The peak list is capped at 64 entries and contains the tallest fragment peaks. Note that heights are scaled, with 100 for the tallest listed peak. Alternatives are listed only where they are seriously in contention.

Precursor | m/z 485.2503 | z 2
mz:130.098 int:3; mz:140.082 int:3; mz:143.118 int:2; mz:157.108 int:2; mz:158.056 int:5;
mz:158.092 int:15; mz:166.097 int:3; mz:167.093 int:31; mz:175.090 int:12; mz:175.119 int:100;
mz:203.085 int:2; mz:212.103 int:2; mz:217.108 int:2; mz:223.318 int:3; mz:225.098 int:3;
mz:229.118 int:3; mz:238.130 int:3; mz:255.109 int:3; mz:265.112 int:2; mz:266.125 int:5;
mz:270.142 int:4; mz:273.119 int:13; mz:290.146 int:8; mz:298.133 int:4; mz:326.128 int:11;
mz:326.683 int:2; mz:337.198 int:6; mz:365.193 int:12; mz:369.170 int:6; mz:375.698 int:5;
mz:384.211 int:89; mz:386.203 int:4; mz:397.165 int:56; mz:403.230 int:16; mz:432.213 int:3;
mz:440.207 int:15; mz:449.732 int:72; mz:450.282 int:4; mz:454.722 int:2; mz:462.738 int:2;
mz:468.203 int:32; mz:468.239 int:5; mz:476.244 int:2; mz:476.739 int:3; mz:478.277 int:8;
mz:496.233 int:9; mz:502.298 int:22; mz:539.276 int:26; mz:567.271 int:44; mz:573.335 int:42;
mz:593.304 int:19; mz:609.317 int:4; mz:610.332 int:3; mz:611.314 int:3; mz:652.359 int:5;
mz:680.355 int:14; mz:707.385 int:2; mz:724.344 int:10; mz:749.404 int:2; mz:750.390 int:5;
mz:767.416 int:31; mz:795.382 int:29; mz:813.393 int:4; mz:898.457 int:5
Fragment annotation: 175.119 = y1 | 290.146 = y2 | 403.230 = y3 | 502.298 = y4 | 573.335 = y5 | 767.416 = y6 | 384.211 = y6++ | 898.457 = y7 | 449.732 = y7++ | 203.085 = b2 | 397.165 = b3 | 468.203 = b4 | 567.271 = b5 | 680.355 = b6 | 795.382 = b7 | 157.108 = y1-H2O | 158.092 = y1-NH3 | 273.119 = y2-NH3 | 386.203 = y3-NH3 | 749.404 = y6-H2O | 750.390 = y6-NH3 | 375.698 = y6-NH3++ | 175.090 = a2 | 369.170 = a3 | 440.207 = a4 | 539.276 = a5 | 652.359 = a6 | 476.244 = precursor-H2O++ | 476.739 = precursor-NH3++ | 229.118 = internal ID | 238.130 = internal H(+57.02)A-CO | 266.125 = internal H(+57.02)A | 298.133 = internal MH(+57.02)-CO | 326.128 = internal MH(+57.02) | 365.193 = internal H(+57.02)AV | 478.277 = internal H(+57.02)AVI | 496.233 = internal MH(+57.02)AV
Best hit: AMH(+57.02)AVIDR
Assignment confidence: high
Formula: C40H68N14O12S; Bonds covered: 7 of 7; Neutral mass: 968.486 Da

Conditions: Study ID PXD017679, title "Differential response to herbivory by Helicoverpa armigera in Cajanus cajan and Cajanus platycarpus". Sample organism: Cajanus cajan. The sample: material: leaf. The protease here was trypsin. The measurements were made on Q Exactive HF.